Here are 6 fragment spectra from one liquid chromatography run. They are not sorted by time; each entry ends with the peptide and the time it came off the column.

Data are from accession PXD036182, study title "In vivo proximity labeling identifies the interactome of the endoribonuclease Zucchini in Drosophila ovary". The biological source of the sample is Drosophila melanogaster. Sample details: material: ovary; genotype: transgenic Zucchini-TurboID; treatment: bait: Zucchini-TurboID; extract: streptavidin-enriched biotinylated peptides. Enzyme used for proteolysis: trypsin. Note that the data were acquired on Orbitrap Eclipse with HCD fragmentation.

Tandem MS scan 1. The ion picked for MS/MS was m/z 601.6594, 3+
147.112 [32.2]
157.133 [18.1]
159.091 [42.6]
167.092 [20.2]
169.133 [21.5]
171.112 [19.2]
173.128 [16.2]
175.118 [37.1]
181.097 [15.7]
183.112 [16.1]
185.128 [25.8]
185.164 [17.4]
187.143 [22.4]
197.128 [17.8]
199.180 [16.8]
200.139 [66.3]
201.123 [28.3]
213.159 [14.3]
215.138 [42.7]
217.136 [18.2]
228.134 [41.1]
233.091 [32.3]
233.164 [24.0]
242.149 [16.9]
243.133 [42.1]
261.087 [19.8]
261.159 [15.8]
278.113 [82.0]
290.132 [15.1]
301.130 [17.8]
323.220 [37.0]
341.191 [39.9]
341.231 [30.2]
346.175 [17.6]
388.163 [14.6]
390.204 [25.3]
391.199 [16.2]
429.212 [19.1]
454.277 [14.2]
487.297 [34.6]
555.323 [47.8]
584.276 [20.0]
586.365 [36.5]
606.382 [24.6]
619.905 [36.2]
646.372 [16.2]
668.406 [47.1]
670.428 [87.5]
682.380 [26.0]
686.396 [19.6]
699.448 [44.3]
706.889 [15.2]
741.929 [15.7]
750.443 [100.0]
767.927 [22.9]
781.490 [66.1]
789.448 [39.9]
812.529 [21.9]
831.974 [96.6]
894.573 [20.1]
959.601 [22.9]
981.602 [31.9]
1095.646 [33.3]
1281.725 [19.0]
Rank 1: YNIMWNSILLTLH(cam)K [0.90]
Peak labels: y1 at 147.112, immonium W at 159.091, b2-NH3 at 261.087, b2 at 278.113, y2 at 341.191, b3 at 391.199, y3 at 454.277, y4 at 555.323, y5 at 668.406, y11(2+) at 706.889, y6 at 781.490, y7 at 894.573, y8 at 981.602, y9 at 1095.646, y10 at 1281.725
Recorded at 66.8 min

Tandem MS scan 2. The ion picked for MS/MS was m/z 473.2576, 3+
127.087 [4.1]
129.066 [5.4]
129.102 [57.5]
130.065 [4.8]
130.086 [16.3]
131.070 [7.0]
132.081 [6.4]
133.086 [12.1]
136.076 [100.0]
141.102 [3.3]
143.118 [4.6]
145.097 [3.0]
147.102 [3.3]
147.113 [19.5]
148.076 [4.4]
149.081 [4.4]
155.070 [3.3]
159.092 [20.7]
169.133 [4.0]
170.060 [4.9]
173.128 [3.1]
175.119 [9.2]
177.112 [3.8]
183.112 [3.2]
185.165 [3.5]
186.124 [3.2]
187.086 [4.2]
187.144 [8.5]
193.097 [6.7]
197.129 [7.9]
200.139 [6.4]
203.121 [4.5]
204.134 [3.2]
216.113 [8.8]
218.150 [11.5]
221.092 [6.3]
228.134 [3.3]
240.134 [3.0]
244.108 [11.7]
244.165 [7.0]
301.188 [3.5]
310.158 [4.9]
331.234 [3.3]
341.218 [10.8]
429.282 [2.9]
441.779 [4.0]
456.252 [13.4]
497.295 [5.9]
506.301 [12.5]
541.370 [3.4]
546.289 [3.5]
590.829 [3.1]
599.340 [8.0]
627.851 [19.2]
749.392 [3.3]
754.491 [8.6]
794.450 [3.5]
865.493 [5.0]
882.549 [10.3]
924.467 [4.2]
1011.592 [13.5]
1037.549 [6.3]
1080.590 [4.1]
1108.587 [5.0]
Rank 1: YGWEQGRPLLAK [0.99]
Peak labels: y1-H2O at 129.102, y1-NH3 at 130.086, immonium Y at 136.076, y1 at 147.113, immonium W at 159.092, a2 at 193.097, y2-H2O at 200.139, internal GW-CO at 216.113, y2 at 218.150, b2 at 221.092, internal GW at 244.108, y3 at 331.234, y8(2+) at 441.779, y9-H2O(2+) at 497.295, y9(2+) at 506.301, y5 at 541.370, y10-NH3(2+) at 590.829, y10(2+) at 599.340, y11(2+) at 627.851, y7 at 754.491, y8 at 882.549, y9 at 1011.592
Recorded at 24.1 min

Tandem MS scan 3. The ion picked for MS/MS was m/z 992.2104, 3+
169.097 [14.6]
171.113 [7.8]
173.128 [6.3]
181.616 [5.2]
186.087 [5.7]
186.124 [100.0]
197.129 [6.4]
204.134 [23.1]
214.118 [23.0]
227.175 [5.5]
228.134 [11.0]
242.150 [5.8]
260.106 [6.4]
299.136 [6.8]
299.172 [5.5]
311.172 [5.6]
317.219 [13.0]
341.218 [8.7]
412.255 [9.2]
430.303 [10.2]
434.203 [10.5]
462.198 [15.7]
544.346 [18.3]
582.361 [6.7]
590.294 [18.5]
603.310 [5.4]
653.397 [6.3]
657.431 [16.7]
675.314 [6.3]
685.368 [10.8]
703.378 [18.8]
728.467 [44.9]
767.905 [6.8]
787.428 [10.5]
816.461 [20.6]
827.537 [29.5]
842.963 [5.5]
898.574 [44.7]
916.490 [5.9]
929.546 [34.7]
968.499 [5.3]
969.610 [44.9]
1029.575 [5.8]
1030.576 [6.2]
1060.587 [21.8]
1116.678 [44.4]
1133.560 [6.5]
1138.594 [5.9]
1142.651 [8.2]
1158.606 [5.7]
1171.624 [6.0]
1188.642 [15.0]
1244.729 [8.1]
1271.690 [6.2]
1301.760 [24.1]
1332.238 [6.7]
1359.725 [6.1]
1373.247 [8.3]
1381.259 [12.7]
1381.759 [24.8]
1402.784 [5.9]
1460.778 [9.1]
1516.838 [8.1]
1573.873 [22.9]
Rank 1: NVPSNYKILLMQGGGTGQFAAVALNLIGK [0.99]
Peak labels: internal AV at 171.113, internal QG at 186.087, a2 at 186.124, internal VP at 197.129, y2 at 204.134, b2 at 214.118, internal IL at 227.175, internal LN at 228.134, internal AAV at 242.150, internal MQ at 260.106, internal PSN at 299.136, internal ALN at 299.172, b3 at 311.172, y3 at 317.219, internal LNL at 341.218, internal ALNL at 412.255, y4 at 430.303, internal TGQF at 434.203, internal PSNY at 462.198, y5 at 544.346, internal PSNYK at 590.294, y6 at 657.431, b6 at 675.314, internal PSNYKI at 703.378, y7 at 728.467, y8 at 827.537, y18-NH3(2+) at 842.963, y9 at 898.574, b8 at 916.490, y10 at 969.610, b9 at 1029.575, b9 isotope at 1030.576, y11 at 1116.678, b10 at 1142.651, y12 at 1244.729, y13 at 1301.760, y27(2+) at 1381.259, y27(2+) isotope at 1381.759, y16 at 1516.838, y17 at 1573.873
Recorded at 74.0 min

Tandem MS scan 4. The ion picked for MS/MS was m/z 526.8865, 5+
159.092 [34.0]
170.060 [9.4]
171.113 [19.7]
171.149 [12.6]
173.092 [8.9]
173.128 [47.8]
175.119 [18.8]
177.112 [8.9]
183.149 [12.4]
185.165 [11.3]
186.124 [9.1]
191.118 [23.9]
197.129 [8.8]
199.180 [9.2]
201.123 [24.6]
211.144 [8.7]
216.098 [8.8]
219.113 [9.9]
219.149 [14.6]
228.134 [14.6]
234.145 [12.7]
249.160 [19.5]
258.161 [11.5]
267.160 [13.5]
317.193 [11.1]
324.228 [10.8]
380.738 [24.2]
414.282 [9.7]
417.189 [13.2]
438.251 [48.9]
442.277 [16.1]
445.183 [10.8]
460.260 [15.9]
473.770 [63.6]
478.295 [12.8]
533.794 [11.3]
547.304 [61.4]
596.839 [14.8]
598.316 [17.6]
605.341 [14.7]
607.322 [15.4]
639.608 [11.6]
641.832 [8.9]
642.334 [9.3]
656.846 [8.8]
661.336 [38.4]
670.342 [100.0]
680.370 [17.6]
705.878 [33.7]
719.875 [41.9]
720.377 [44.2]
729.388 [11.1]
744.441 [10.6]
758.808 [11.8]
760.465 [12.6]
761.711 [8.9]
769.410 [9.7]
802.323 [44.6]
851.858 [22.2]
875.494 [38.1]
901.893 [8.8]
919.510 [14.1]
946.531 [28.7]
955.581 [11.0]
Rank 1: AVVDQRLHFESGVVFAN(deam)GIRSISK [0.99]
Peak labels: b2 at 171.113, internal SI-CO at 173.128, internal FA-CO at 191.118, internal SI at 201.123, internal FA at 219.113, y2 at 234.145, y7(2+) at 380.738, y8(2+) at 438.251, b8(2+) at 460.260, y9(2+) at 473.770, b9(2+) at 533.794, y10(2+) at 547.304, y11(2+) at 596.839, b10(2+) at 598.316, b11(2+) at 641.832, b11(2+) isotope at 642.334, b12-H2O(2+) at 661.336, b12(2+) at 670.342, b13(2+) at 719.875, b13(2+) isotope at 720.377, y7 at 760.465, b14(2+) at 769.410, y8 at 875.494, b8 at 919.510, y9 at 946.531
Recorded at 37.1 min

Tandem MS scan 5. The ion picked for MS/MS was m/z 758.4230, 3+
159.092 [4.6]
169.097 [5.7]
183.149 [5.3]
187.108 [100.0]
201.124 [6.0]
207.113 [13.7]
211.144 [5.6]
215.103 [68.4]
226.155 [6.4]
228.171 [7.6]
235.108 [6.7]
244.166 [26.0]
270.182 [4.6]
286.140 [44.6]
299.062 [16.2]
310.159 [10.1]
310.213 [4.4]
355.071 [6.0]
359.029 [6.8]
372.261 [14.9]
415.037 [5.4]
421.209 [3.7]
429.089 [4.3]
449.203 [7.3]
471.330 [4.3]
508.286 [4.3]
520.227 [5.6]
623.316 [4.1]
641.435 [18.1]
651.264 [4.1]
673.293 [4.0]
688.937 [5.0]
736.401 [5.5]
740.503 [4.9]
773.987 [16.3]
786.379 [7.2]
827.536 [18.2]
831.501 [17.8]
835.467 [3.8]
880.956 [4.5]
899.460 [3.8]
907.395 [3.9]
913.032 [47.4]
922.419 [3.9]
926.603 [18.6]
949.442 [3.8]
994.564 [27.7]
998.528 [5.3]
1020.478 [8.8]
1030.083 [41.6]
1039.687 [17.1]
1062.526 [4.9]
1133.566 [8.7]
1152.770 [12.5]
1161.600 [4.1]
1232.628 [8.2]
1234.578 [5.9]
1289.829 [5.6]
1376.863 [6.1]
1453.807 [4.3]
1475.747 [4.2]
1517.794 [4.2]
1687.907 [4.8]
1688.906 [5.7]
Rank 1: DVAYYDGLSHLIVSVGLVKPK [0.99]
Peak labels: a2 at 187.108, internal LS at 201.124, internal AY-CO at 207.113, b2 at 215.103, y2-H2O at 226.155, internal VK at 228.171, internal AY at 235.108, y2 at 244.166, internal VGL at 270.182, b3 at 286.140, y3 at 372.261, a4 at 421.209, b4 at 449.203, y4 at 471.330, y6 at 641.435, y13(2+) at 688.937, y7 at 740.503, y15(2+) at 773.987, y8 at 827.536, y16(2+) at 831.501, y17(2+) at 913.032, y9 at 926.603, y18(2+) at 994.564, y19(2+) at 1030.083, y10 at 1039.687, y11 at 1152.770, b11 at 1234.578, y12 at 1289.829, y13 at 1376.863
Recorded at 64.6 min

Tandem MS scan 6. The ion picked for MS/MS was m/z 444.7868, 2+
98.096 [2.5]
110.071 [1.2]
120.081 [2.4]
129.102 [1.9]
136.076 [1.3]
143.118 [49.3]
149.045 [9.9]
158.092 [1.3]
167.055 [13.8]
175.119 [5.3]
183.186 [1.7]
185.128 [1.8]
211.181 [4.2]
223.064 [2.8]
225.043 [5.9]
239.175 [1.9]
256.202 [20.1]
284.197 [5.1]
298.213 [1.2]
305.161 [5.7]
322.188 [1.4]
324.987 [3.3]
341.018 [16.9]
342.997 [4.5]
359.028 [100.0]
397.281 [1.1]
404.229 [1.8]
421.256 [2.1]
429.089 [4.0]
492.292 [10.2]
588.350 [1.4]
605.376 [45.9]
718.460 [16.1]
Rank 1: (cam)-IILAVFR [0.85]
Peak labels: immonium F at 120.081, a1 at 143.118, y1-NH3 at 158.092, y1 at 175.119, internal LA at 185.128, a2 at 256.202, b2 at 284.197, internal ILA at 298.213, y2-NH3 at 305.161, y2 at 322.188, b3 at 397.281, y3-NH3 at 404.229, y3 at 421.256, y4 at 492.292, y5-NH3 at 588.350, y5 at 605.376, y6 at 718.460
Recorded at 49.7 min